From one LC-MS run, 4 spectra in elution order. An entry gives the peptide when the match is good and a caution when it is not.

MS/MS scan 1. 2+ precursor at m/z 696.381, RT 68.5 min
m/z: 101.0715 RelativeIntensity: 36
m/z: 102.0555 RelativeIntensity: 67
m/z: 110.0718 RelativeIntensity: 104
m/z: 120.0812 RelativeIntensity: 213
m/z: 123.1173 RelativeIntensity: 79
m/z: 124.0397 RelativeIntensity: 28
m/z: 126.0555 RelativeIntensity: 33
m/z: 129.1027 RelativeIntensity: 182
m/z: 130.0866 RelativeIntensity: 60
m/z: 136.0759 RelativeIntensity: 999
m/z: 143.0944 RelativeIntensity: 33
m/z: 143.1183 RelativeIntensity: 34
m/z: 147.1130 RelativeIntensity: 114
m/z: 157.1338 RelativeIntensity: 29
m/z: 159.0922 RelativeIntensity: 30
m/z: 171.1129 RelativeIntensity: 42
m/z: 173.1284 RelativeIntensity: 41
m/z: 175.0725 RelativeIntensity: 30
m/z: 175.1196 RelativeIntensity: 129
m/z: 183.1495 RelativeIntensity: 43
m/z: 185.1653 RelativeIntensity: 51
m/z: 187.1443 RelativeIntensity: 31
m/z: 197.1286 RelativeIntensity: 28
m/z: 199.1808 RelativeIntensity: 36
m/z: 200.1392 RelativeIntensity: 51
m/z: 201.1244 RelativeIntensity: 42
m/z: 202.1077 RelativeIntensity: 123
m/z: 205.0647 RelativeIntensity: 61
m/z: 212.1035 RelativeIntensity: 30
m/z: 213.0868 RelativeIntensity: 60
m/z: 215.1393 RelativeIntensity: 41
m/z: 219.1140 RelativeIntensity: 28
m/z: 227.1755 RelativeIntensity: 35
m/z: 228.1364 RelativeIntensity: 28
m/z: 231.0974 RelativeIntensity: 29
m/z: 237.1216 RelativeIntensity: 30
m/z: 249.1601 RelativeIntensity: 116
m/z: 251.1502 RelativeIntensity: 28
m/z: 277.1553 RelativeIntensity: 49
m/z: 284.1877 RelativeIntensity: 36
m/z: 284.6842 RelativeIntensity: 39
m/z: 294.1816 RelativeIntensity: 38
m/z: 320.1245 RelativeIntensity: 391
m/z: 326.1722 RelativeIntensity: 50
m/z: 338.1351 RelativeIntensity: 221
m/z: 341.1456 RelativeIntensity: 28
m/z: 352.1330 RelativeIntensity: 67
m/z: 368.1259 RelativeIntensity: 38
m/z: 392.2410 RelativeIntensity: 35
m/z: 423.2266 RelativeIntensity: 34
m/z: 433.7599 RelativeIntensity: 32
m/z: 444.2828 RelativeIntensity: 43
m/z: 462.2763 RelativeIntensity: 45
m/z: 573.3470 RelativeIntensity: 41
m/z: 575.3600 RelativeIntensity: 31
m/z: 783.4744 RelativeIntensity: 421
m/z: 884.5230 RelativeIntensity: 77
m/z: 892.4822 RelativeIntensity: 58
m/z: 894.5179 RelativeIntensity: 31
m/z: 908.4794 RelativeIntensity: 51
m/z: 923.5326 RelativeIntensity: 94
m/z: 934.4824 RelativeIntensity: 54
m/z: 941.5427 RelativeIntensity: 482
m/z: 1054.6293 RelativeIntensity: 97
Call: SSYIGTPLGEIVR
P(correct): 99%
Mods: none
Matched intensity: 58%
Cleavage: one end was not made by the enzyme
Fragment annotation:
m/z: 101.0715 RelativeIntensity: 36 ion: ?
m/z: 102.0555 RelativeIntensity: 67 ion: imm E
m/z: 110.0718 RelativeIntensity: 104 ion: ?
m/z: 120.0812 RelativeIntensity: 213 ion: ?
m/z: 123.1173 RelativeIntensity: 79 ion: ?
m/z: 124.0397 RelativeIntensity: 28 ion: ?
m/z: 126.0555 RelativeIntensity: 33 ion: ?
m/z: 129.1027 RelativeIntensity: 182 ion: ?
m/z: 130.0866 RelativeIntensity: 60 ion: ?
m/z: 136.0759 RelativeIntensity: 999 ion: imm Y
m/z: 143.0944 RelativeIntensity: 33 ion: ?
m/z: 143.1183 RelativeIntensity: 34 ion: internal-IG-CO
m/z: 147.1130 RelativeIntensity: 114 ion: ?
m/z: 157.1338 RelativeIntensity: 29 ion: ?
m/z: 159.0922 RelativeIntensity: 30 ion: ?
m/z: 171.1129 RelativeIntensity: 42 ion: internal-IG
m/z: 173.1284 RelativeIntensity: 41 ion: ?
m/z: 175.0725 RelativeIntensity: 30 ion: b(2)
m/z: 175.1196 RelativeIntensity: 129 ion: y(1)
m/z: 183.1495 RelativeIntensity: 43 ion: ?
m/z: 185.1653 RelativeIntensity: 51 ion: ?
m/z: 187.1443 RelativeIntensity: 31 ion: ?
m/z: 197.1286 RelativeIntensity: 28 ion: ?
m/z: 199.1808 RelativeIntensity: 36 ion: ?
m/z: 200.1392 RelativeIntensity: 51 ion: ?
m/z: 201.1244 RelativeIntensity: 42 ion: ?
m/z: 202.1077 RelativeIntensity: 123 ion: ?
m/z: 205.0647 RelativeIntensity: 61 ion: ?
m/z: 212.1035 RelativeIntensity: 30 ion: ?
m/z: 213.0868 RelativeIntensity: 60 ion: ?
m/z: 215.1393 RelativeIntensity: 41 ion: ?
m/z: 219.1140 RelativeIntensity: 28 ion: ?
m/z: 227.1755 RelativeIntensity: 35 ion: ?
m/z: 228.1364 RelativeIntensity: 28 ion: ?
m/z: 231.0974 RelativeIntensity: 29 ion: ?
m/z: 237.1216 RelativeIntensity: 30 ion: ?
m/z: 249.1601 RelativeIntensity: 116 ion: internal-YI-CO
m/z: 251.1502 RelativeIntensity: 28 ion: ?
m/z: 277.1553 RelativeIntensity: 49 ion: internal-YI
m/z: 284.1877 RelativeIntensity: 36 ion: ?
m/z: 284.6842 RelativeIntensity: 39 ion: ?
m/z: 294.1816 RelativeIntensity: 38 ion: ?
m/z: 320.1245 RelativeIntensity: 391 ion: b(3)-H2O
m/z: 326.1722 RelativeIntensity: 50 ion: ?
m/z: 338.1351 RelativeIntensity: 221 ion: b(3)
m/z: 341.1456 RelativeIntensity: 28 ion: ?
m/z: 352.1330 RelativeIntensity: 67 ion: ?
m/z: 368.1259 RelativeIntensity: 38 ion: ?
m/z: 392.2410 RelativeIntensity: 35 ion: y(7)++
m/z: 423.2266 RelativeIntensity: 34 ion: ?
m/z: 433.7599 RelativeIntensity: 32 ion: y(8)-H2O++
m/z: 444.2828 RelativeIntensity: 43 ion: ?
m/z: 462.2763 RelativeIntensity: 45 ion: ?
m/z: 573.3470 RelativeIntensity: 41 ion: ?
m/z: 575.3600 RelativeIntensity: 31 ion: ?
m/z: 783.4744 RelativeIntensity: 421 ion: y(7)
m/z: 884.5230 RelativeIntensity: 77 ion: y(8)
m/z: 892.4822 RelativeIntensity: 58 ion: ?
m/z: 894.5179 RelativeIntensity: 31 ion: ?
m/z: 908.4794 RelativeIntensity: 51 ion: ?
m/z: 923.5326 RelativeIntensity: 94 ion: y(9)-H2O
m/z: 934.4824 RelativeIntensity: 54 ion: ?
m/z: 941.5427 RelativeIntensity: 482 ion: y(9)
m/z: 1054.6293 RelativeIntensity: 97 ion: y(10)

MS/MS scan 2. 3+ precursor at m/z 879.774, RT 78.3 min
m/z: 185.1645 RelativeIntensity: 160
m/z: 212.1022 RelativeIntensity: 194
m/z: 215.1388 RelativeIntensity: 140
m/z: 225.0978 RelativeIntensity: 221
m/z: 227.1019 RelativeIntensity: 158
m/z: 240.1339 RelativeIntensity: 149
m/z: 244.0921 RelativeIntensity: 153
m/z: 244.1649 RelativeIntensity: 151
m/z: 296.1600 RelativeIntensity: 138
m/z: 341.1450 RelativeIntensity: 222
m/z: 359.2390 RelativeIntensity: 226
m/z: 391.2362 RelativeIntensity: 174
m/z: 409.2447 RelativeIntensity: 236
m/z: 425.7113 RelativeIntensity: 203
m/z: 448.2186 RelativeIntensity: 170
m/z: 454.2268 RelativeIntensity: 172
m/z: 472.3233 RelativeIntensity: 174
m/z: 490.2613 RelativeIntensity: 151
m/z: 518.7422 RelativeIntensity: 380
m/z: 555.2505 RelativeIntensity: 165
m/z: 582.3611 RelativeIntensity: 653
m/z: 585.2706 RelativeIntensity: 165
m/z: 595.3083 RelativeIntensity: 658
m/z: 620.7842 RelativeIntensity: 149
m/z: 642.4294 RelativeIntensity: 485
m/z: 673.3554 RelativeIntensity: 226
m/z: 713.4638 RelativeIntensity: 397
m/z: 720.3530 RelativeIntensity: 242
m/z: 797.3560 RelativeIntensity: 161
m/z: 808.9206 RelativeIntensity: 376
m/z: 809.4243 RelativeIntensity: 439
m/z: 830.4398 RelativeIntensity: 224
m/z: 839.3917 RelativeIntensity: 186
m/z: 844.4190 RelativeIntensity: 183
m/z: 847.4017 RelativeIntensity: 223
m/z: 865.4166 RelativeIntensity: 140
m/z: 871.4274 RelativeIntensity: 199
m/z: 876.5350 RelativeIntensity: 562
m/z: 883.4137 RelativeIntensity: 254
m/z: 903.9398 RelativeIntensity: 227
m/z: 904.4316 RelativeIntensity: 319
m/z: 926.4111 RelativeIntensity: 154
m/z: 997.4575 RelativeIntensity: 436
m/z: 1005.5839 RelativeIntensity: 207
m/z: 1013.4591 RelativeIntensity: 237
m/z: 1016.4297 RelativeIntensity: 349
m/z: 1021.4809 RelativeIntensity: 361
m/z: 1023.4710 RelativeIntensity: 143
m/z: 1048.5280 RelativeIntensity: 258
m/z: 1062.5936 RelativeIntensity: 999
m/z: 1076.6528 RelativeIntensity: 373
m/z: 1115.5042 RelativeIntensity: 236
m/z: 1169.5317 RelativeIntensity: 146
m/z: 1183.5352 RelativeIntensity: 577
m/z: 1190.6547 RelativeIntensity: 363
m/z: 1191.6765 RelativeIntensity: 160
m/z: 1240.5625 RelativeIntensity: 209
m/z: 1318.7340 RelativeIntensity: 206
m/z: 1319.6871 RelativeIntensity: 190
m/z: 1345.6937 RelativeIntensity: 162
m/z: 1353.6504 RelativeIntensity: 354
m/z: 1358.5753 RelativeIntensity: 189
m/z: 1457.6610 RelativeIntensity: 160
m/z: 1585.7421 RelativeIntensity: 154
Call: ITGFAAC[Propionamide]SAQPNSGAQGEYAGLLAIR
P(correct): 35%
Fragment annotation:
m/z: 185.1645 RelativeIntensity: 160 ion: ?
m/z: 212.1022 RelativeIntensity: 194 ion: ?
m/z: 215.1388 RelativeIntensity: 140 ion: b(2)
m/z: 225.0978 RelativeIntensity: 221 ion: ?
m/z: 227.1019 RelativeIntensity: 158 ion: ?
m/z: 240.1339 RelativeIntensity: 149 ion: ?
m/z: 244.0921 RelativeIntensity: 153 ion: ?
m/z: 244.1649 RelativeIntensity: 151 ion: a(3)
m/z: 296.1600 RelativeIntensity: 138 ion: ?
m/z: 341.1450 RelativeIntensity: 222 ion: ?
m/z: 359.2390 RelativeIntensity: 226 ion: y(3)
m/z: 391.2362 RelativeIntensity: 174 ion: ?
m/z: 409.2447 RelativeIntensity: 236 ion: ?
m/z: 425.7113 RelativeIntensity: 203 ion: ?
m/z: 448.2186 RelativeIntensity: 170 ion: ?
m/z: 454.2268 RelativeIntensity: 172 ion: ?
m/z: 472.3233 RelativeIntensity: 174 ion: y(4)
m/z: 490.2613 RelativeIntensity: 151 ion: b(5)
m/z: 518.7422 RelativeIntensity: 380 ion: ?
m/z: 555.2505 RelativeIntensity: 165 ion: internal-PNSGAQ
m/z: 582.3611 RelativeIntensity: 653 ion: ?
m/z: 585.2706 RelativeIntensity: 165 ion: ?
m/z: 595.3083 RelativeIntensity: 658 ion: ?
m/z: 620.7842 RelativeIntensity: 149 ion: ?
m/z: 642.4294 RelativeIntensity: 485 ion: y(6)
m/z: 673.3554 RelativeIntensity: 226 ion: ?
m/z: 713.4638 RelativeIntensity: 397 ion: y(7)
m/z: 720.3530 RelativeIntensity: 242 ion: ?
m/z: 797.3560 RelativeIntensity: 161 ion: ?
m/z: 808.9206 RelativeIntensity: 376 ion: y(16)++
m/z: 809.4243 RelativeIntensity: 439 ion: y(16)++ isotope
m/z: 830.4398 RelativeIntensity: 224 ion: ?
m/z: 839.3917 RelativeIntensity: 186 ion: ?
m/z: 844.4190 RelativeIntensity: 183 ion: ?
m/z: 847.4017 RelativeIntensity: 223 ion: ?
m/z: 865.4166 RelativeIntensity: 140 ion: ?
m/z: 871.4274 RelativeIntensity: 199 ion: ?
m/z: 876.5350 RelativeIntensity: 562 ion: y(8)
m/z: 883.4137 RelativeIntensity: 254 ion: ?
m/z: 903.9398 RelativeIntensity: 227 ion: ?
m/z: 904.4316 RelativeIntensity: 319 ion: ?
m/z: 926.4111 RelativeIntensity: 154 ion: ?
m/z: 997.4575 RelativeIntensity: 436 ion: ?
m/z: 1005.5839 RelativeIntensity: 207 ion: y(9)
m/z: 1013.4591 RelativeIntensity: 237 ion: ?
m/z: 1016.4297 RelativeIntensity: 349 ion: ?
m/z: 1021.4809 RelativeIntensity: 361 ion: b(10)
m/z: 1023.4710 RelativeIntensity: 143 ion: ?
m/z: 1048.5280 RelativeIntensity: 258 ion: ?
m/z: 1062.5936 RelativeIntensity: 999 ion: y(10)
m/z: 1076.6528 RelativeIntensity: 373 ion: ?
m/z: 1115.5042 RelativeIntensity: 236 ion: ?
m/z: 1169.5317 RelativeIntensity: 146 ion: ?
m/z: 1183.5352 RelativeIntensity: 577 ion: ?
m/z: 1190.6547 RelativeIntensity: 363 ion: y(11)
m/z: 1191.6765 RelativeIntensity: 160 ion: ?
m/z: 1240.5625 RelativeIntensity: 209 ion: ?
m/z: 1318.7340 RelativeIntensity: 206 ion: ?
m/z: 1319.6871 RelativeIntensity: 190 ion: ?
m/z: 1345.6937 RelativeIntensity: 162 ion: ?
m/z: 1353.6504 RelativeIntensity: 354 ion: ?
m/z: 1358.5753 RelativeIntensity: 189 ion: ?
m/z: 1457.6610 RelativeIntensity: 160 ion: ?
m/z: 1585.7421 RelativeIntensity: 154 ion: ?

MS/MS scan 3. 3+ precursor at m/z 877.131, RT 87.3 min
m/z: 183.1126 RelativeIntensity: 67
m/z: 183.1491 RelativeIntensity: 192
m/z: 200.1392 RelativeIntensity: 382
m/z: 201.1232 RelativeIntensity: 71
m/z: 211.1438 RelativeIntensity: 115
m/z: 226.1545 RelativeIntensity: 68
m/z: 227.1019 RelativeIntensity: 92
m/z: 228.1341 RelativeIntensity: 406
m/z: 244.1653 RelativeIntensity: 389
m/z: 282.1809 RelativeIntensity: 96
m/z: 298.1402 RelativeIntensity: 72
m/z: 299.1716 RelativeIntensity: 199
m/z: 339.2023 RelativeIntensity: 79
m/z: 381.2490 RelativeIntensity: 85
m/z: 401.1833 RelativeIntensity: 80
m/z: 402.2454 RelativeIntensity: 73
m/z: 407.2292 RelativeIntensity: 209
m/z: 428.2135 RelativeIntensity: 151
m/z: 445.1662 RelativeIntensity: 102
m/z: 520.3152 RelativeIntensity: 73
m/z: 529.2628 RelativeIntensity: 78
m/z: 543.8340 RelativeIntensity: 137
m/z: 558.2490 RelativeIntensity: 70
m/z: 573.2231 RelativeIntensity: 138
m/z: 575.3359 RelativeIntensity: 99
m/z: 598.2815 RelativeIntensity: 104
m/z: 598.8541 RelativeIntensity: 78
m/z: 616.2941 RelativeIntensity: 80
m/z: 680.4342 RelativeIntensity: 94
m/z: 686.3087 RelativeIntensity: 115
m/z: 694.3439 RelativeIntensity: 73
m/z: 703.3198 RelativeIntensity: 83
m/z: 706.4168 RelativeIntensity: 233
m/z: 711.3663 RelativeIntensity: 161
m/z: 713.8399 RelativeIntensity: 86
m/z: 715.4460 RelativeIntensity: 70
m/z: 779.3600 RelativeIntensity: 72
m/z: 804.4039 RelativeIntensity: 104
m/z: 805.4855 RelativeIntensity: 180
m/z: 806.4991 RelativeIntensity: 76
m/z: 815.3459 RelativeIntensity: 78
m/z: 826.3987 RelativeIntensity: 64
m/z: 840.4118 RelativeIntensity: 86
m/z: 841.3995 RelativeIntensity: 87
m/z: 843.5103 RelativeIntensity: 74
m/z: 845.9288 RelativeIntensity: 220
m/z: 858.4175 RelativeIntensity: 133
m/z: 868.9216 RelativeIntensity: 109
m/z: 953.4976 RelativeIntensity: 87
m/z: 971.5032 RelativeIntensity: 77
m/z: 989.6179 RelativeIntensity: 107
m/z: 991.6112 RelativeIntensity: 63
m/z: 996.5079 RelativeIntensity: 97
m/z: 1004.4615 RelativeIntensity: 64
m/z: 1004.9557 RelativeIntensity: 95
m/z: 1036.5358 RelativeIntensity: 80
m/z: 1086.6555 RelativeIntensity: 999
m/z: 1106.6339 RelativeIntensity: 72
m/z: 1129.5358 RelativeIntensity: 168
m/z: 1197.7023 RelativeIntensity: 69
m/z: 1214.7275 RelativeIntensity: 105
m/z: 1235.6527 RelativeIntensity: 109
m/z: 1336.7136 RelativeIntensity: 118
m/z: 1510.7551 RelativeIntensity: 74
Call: NLAETSIELN[Deamidated]GSGQQPIAVSVLYPK
P(correct): 80%
Competing matches: NLAETSIELNGSGQ[Deamidated]QPIAVSVLYPK (prob. 10%)
Fragment annotation for the leading candidate:
m/z: 183.1126 RelativeIntensity: 67 ion: internal-SI-H2O
m/z: 183.1491 RelativeIntensity: 192 ion: internal-PI-CO
m/z: 200.1392 RelativeIntensity: 382 ion: a(2)
m/z: 201.1232 RelativeIntensity: 71 ion: internal-SI
m/z: 211.1438 RelativeIntensity: 115 ion: internal-PI
m/z: 226.1545 RelativeIntensity: 68 ion: y(2)-H2O
m/z: 227.1019 RelativeIntensity: 92 ion: ?
m/z: 228.1341 RelativeIntensity: 406 ion: b(2)
m/z: 244.1653 RelativeIntensity: 389 ion: y(2)
m/z: 282.1809 RelativeIntensity: 96 ion: internal-PIA
m/z: 298.1402 RelativeIntensity: 72 ion: ?
m/z: 299.1716 RelativeIntensity: 199 ion: b(3)
m/z: 339.2023 RelativeIntensity: 79 ion: internal-QPI
m/z: 381.2490 RelativeIntensity: 85 ion: internal-PIAV
m/z: 401.1833 RelativeIntensity: 80 ion: ?
m/z: 402.2454 RelativeIntensity: 73 ion: ?
m/z: 407.2292 RelativeIntensity: 209 ion: y(3)
m/z: 428.2135 RelativeIntensity: 151 ion: b(4)
m/z: 445.1662 RelativeIntensity: 102 ion: ?
m/z: 520.3152 RelativeIntensity: 73 ion: y(4)
m/z: 529.2628 RelativeIntensity: 78 ion: b(5)
m/z: 543.8340 RelativeIntensity: 137 ion: y(10)++
m/z: 558.2490 RelativeIntensity: 70 ion: ?
m/z: 573.2231 RelativeIntensity: 138 ion: ?
m/z: 575.3359 RelativeIntensity: 99 ion: ?
m/z: 598.2815 RelativeIntensity: 104 ion: b(6)-H2O
m/z: 598.8541 RelativeIntensity: 78 ion: y(11)-H2O++
m/z: 616.2941 RelativeIntensity: 80 ion: b(6)
m/z: 680.4342 RelativeIntensity: 94 ion: ?
m/z: 686.3087 RelativeIntensity: 115 ion: ?
m/z: 694.3439 RelativeIntensity: 73 ion: ?
m/z: 703.3198 RelativeIntensity: 83 ion: ?
m/z: 706.4168 RelativeIntensity: 233 ion: y(6)
m/z: 711.3663 RelativeIntensity: 161 ion: b(7)-H2O
m/z: 713.8399 RelativeIntensity: 86 ion: ?
m/z: 715.4460 RelativeIntensity: 70 ion: ?
m/z: 779.3600 RelativeIntensity: 72 ion: ?
m/z: 804.4039 RelativeIntensity: 104 ion: ?
m/z: 805.4855 RelativeIntensity: 180 ion: y(7)
m/z: 806.4991 RelativeIntensity: 76 ion: ?
m/z: 815.3459 RelativeIntensity: 78 ion: ?
m/z: 826.3987 RelativeIntensity: 64 ion: ?
m/z: 840.4118 RelativeIntensity: 86 ion: b(8)-H2O
m/z: 841.3995 RelativeIntensity: 87 ion: b(8)-NH3
m/z: 843.5103 RelativeIntensity: 74 ion: ?
m/z: 845.9288 RelativeIntensity: 220 ion: ?
m/z: 858.4175 RelativeIntensity: 133 ion: b(8)
m/z: 868.9216 RelativeIntensity: 109 ion: ?
m/z: 953.4976 RelativeIntensity: 87 ion: b(9)-H2O
m/z: 971.5032 RelativeIntensity: 77 ion: b(9)
m/z: 989.6179 RelativeIntensity: 107 ion: ?
m/z: 991.6112 RelativeIntensity: 63 ion: ?
m/z: 996.5079 RelativeIntensity: 97 ion: ?
m/z: 1004.4615 RelativeIntensity: 64 ion: ?
m/z: 1004.9557 RelativeIntensity: 95 ion: ?
m/z: 1036.5358 RelativeIntensity: 80 ion: ?
m/z: 1086.6555 RelativeIntensity: 999 ion: y(10)
m/z: 1106.6339 RelativeIntensity: 72 ion: ?
m/z: 1129.5358 RelativeIntensity: 168 ion: ?
m/z: 1197.7023 RelativeIntensity: 69 ion: y(11)-NH3
m/z: 1214.7275 RelativeIntensity: 105 ion: y(11)
m/z: 1235.6527 RelativeIntensity: 109 ion: ?
m/z: 1336.7136 RelativeIntensity: 118 ion: ?
m/z: 1510.7551 RelativeIntensity: 74 ion: ?

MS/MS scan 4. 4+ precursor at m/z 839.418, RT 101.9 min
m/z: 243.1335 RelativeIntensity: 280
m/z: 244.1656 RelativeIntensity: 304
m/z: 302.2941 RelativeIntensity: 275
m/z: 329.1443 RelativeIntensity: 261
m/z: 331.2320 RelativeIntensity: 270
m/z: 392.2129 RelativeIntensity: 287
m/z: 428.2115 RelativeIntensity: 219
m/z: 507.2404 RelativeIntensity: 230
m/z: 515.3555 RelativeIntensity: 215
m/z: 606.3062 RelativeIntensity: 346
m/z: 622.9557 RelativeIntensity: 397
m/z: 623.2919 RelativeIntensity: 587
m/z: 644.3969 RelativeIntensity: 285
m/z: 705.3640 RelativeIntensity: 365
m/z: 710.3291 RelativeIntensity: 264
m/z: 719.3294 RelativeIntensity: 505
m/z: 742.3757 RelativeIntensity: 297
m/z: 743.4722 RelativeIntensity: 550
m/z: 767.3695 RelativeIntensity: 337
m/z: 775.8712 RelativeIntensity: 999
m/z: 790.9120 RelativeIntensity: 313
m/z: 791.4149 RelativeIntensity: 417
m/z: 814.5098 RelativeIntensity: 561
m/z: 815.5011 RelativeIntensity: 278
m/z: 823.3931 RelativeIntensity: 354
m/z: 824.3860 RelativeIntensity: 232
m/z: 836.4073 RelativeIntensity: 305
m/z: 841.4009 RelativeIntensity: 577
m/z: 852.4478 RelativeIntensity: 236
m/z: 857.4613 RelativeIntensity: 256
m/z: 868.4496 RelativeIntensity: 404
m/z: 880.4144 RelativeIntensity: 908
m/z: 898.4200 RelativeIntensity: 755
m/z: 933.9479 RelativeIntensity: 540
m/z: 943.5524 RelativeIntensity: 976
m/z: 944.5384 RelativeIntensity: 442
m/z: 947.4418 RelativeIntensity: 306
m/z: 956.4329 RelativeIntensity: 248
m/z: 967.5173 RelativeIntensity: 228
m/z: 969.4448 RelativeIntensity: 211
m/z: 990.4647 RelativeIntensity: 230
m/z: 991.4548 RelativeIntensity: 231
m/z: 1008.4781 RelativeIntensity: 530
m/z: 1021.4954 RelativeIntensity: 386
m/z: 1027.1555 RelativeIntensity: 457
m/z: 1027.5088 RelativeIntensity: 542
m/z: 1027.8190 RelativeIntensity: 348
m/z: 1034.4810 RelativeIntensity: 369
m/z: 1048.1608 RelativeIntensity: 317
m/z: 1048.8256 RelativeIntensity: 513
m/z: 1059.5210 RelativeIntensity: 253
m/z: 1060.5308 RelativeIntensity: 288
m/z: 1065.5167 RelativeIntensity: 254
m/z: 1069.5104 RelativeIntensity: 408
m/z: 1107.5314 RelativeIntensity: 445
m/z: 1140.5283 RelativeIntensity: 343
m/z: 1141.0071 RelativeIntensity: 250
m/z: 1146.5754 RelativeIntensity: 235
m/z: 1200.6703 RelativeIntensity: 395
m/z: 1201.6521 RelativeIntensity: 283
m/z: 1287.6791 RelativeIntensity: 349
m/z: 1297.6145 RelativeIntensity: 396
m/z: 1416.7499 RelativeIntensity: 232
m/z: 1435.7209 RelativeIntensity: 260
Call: AGAEVGAKDHDDVTALMNAAESGSLEAVEALLAK as its M+1 isotope
P(correct): 90%
Mods: none
Matched intensity: 44%
Fragment annotation:
m/z: 243.1335 RelativeIntensity: 280 ion: internal-LE
m/z: 244.1656 RelativeIntensity: 304 ion: ?
m/z: 302.2941 RelativeIntensity: 275 ion: ?
m/z: 329.1443 RelativeIntensity: 261 ion: b(4)
m/z: 331.2320 RelativeIntensity: 270 ion: y(3)
m/z: 392.2129 RelativeIntensity: 287 ion: ?
m/z: 428.2115 RelativeIntensity: 219 ion: b(5)
m/z: 507.2404 RelativeIntensity: 230 ion: ?
m/z: 515.3555 RelativeIntensity: 215 ion: y(5)
m/z: 606.3062 RelativeIntensity: 346 ion: ?
m/z: 622.9557 RelativeIntensity: 397 ion: b(19)+++
m/z: 623.2919 RelativeIntensity: 587 ion: b(19)+++ isotope
m/z: 644.3969 RelativeIntensity: 285 ion: y(6)
m/z: 705.3640 RelativeIntensity: 365 ion: ?
m/z: 710.3291 RelativeIntensity: 264 ion: b(15)-H2O++
m/z: 719.3294 RelativeIntensity: 505 ion: b(15)++
m/z: 742.3757 RelativeIntensity: 297 ion: ?
m/z: 743.4722 RelativeIntensity: 550 ion: y(7)
m/z: 767.3695 RelativeIntensity: 337 ion: b(16)-NH3++
m/z: 775.8712 RelativeIntensity: 999 ion: b(16)++
m/z: 790.9120 RelativeIntensity: 313 ion: ?
m/z: 791.4149 RelativeIntensity: 417 ion: ?
m/z: 814.5098 RelativeIntensity: 561 ion: y(8)
m/z: 815.5011 RelativeIntensity: 278 ion: ?
m/z: 823.3931 RelativeIntensity: 354 ion: ?
m/z: 824.3860 RelativeIntensity: 232 ion: ?
m/z: 836.4073 RelativeIntensity: 305 ion: ?
m/z: 841.4009 RelativeIntensity: 577 ion: b(17)++
m/z: 852.4478 RelativeIntensity: 236 ion: ?
m/z: 857.4613 RelativeIntensity: 256 ion: ?
m/z: 868.4496 RelativeIntensity: 404 ion: ?
m/z: 880.4144 RelativeIntensity: 908 ion: ?
m/z: 898.4200 RelativeIntensity: 755 ion: b(18)++
m/z: 933.9479 RelativeIntensity: 540 ion: b(19)++
m/z: 943.5524 RelativeIntensity: 976 ion: y(9)
m/z: 944.5384 RelativeIntensity: 442 ion: ?
m/z: 947.4418 RelativeIntensity: 306 ion: ?
m/z: 956.4329 RelativeIntensity: 248 ion: ?
m/z: 967.5173 RelativeIntensity: 228 ion: ?
m/z: 969.4448 RelativeIntensity: 211 ion: b(20)++
m/z: 990.4647 RelativeIntensity: 230 ion: ?
m/z: 991.4548 RelativeIntensity: 231 ion: ?
m/z: 1008.4781 RelativeIntensity: 530 ion: b(31)+++
m/z: 1021.4954 RelativeIntensity: 386 ion: ?
m/z: 1027.1555 RelativeIntensity: 457 ion: ?
m/z: 1027.5088 RelativeIntensity: 542 ion: ?
m/z: 1027.8190 RelativeIntensity: 348 ion: ?
m/z: 1034.4810 RelativeIntensity: 369 ion: ?
m/z: 1048.1608 RelativeIntensity: 317 ion: ?
m/z: 1048.8256 RelativeIntensity: 513 ion: ?
m/z: 1059.5210 RelativeIntensity: 253 ion: ?
m/z: 1060.5308 RelativeIntensity: 288 ion: ?
m/z: 1065.5167 RelativeIntensity: 254 ion: ?
m/z: 1069.5104 RelativeIntensity: 408 ion: ?
m/z: 1107.5314 RelativeIntensity: 445 ion: ?
m/z: 1140.5283 RelativeIntensity: 343 ion: b(24)-H2O++
m/z: 1141.0071 RelativeIntensity: 250 ion: b(24)-NH3++
m/z: 1146.5754 RelativeIntensity: 235 ion: ?
m/z: 1200.6703 RelativeIntensity: 395 ion: y(12)
m/z: 1201.6521 RelativeIntensity: 283 ion: ?
m/z: 1287.6791 RelativeIntensity: 349 ion: ?
m/z: 1297.6145 RelativeIntensity: 396 ion: ?
m/z: 1416.7499 RelativeIntensity: 232 ion: y(14)
m/z: 1435.7209 RelativeIntensity: 260 ion: ?

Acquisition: The material is from Ectocarpus siliculosus. Experimental condition: strain: Ec32; material: histones from isolated nuclei; extract: acid-extracted histones, SDS-PAGE gel band, protease digest. The proteins had been digested by trypsin. Instrument used: Q Exactive HF-X. Fragmentation used: HCD.